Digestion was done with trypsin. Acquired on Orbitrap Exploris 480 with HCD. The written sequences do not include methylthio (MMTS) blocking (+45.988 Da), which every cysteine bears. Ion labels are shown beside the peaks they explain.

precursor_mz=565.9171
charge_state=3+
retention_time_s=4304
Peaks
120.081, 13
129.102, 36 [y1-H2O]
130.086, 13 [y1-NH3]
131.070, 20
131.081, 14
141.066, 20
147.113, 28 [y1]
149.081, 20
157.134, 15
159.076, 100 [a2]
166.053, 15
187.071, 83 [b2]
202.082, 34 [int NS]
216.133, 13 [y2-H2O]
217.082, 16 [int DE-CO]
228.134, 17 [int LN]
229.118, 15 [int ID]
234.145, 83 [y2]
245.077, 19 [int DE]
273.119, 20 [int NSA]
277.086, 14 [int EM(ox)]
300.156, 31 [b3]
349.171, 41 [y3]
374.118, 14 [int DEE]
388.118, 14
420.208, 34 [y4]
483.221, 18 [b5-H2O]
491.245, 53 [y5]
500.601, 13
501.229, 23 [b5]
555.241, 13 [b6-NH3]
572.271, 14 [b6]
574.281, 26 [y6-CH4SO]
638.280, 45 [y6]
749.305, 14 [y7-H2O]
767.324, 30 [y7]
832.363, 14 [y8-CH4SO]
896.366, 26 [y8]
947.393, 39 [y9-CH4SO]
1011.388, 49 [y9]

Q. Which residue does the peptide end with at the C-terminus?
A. K, that is, lysine.

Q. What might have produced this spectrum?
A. DALNSAIDEEM(ox)AADSK (99%)

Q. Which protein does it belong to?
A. Pyruvate dehydrogenase E1 component subunit beta (AXG93_2528s1540, A0A176WNQ3), residues 73 to 88 (not unique: other genes encoding it, 1).

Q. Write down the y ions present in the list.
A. y1, y2, y3, y4, y5, y6, y7, y8 and y9.